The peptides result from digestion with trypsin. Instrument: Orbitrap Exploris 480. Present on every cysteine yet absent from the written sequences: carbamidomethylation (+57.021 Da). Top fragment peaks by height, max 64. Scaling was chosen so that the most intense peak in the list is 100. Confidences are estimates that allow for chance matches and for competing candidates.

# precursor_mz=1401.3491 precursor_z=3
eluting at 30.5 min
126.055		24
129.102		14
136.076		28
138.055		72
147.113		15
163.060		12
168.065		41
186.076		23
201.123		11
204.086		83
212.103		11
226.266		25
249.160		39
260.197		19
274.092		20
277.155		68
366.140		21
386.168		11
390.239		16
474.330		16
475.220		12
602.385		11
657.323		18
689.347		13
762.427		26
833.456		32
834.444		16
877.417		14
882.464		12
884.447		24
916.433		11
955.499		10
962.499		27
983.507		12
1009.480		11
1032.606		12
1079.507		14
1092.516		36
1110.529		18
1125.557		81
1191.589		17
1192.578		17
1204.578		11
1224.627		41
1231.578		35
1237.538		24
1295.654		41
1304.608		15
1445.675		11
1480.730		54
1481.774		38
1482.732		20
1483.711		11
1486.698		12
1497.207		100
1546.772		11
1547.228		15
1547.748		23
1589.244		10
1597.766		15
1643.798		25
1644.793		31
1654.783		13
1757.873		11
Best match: IYISETSTNTVPNSSPTAASVSTDIYGQAVYEACQTILK plus a sodium ion in place of a proton (+21.982 Da), site not determined
Confidence in the match: tentative
Fragment ions: 147.113: y1, 260.197: y2, 474.330: y4, 602.385: y5, 762.427: y6, 833.456: y7, 962.499: y8, 1125.557: y9, 1224.627: y10, 1295.654: y11, 1480.730: y13, 1643.798: y14, 1304.608: y24^2, 1497.207: y28^2, 1546.772: y29^2, 277.155: b2, 390.239: b3, 1009.480: b9, 1110.529: b10, 129.102: y1-H2O, 689.347: b6-H2O, 877.417: b8-H2O, 1092.516: b10-H2O, 1191.589: b11-H2O, 1192.578: b11-NH3, 249.160: a2, 201.123: internal-IS, 212.103: internal-PN, 386.168: internal-PNSS, 136.076: immonium Y, 1644.793: y14 isotope